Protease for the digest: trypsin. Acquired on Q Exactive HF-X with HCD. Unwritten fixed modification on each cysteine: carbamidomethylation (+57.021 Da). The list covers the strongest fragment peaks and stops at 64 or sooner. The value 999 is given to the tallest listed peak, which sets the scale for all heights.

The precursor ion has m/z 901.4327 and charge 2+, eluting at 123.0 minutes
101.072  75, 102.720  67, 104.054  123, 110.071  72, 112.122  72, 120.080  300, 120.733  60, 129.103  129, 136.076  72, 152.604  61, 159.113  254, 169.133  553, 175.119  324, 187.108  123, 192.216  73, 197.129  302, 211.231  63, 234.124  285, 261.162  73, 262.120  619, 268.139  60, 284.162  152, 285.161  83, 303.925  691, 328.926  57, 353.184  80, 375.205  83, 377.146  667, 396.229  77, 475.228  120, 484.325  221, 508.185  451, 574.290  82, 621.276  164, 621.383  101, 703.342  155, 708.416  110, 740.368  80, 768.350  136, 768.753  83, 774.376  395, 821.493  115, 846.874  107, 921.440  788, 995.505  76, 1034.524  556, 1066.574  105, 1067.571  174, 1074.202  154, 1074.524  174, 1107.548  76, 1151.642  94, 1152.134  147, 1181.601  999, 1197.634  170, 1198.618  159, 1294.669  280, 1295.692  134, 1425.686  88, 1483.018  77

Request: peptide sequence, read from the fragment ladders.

The precursor appears at m/z 901.4327 with charge 2+; its neutral mass is 1800.851 Da.

y ladder, read from the C-terminal end, beginning with water plus a proton (19.018):
y1 175.119: +156.101 = R
y? 475.228: +300.109 = a gap that may be H + Y, or N + W (this step gives no order)
y? 574.290: +99.062 = V
y? 703.342: +129.052 = E
y? 774.376: +71.034 = A
y? 921.440: +147.064 = F
y? 1034.524: +113.084 = L/I
y? 1181.601: +147.077 = F
y? 1294.669: +113.068 = L/I
Final y -> MH+: 507.19 = an open gap

Here is the b series, read from the N-terminus and starting from a proton (1.007):
b2 262.120: +261.113 = a gap that may be F + N (this step gives no order)
b3 377.146: +115.026 = D
b4 508.185: +131.039 = M
b5 621.276: +113.091 = L/I
b6 768.350: +147.074 = F

Reading, N- to C-terminus: <gap 261.113>DMLFLFAEV<gap 300.109>R (unresolved stretches are given as masses). L is written for L/I.

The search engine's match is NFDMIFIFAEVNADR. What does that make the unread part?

NF weighs 261.111, for the gap of 261.113.
NAD weighs 300.107, for the gap of 300.109.
Peptide mass: 1800.851 Da (calculated).

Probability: 99%
Fragment ions: y1+ = 175.12; y4+ = 475.23; y5+ = 574.29; y6+ = 703.34; y7+ = 774.38; y8+ = 921.44; y9+ = 1034.52; y10+ = 1181.60; y11+ = 1294.67; b2+ = 262.12; b3+ = 377.15; b4+ = 508.19; b5+ = 621.28; b6+ = 768.35; a2+ = 234.12; int IF = 261.16; imm(M) = 104.05; imm(F) = 120.08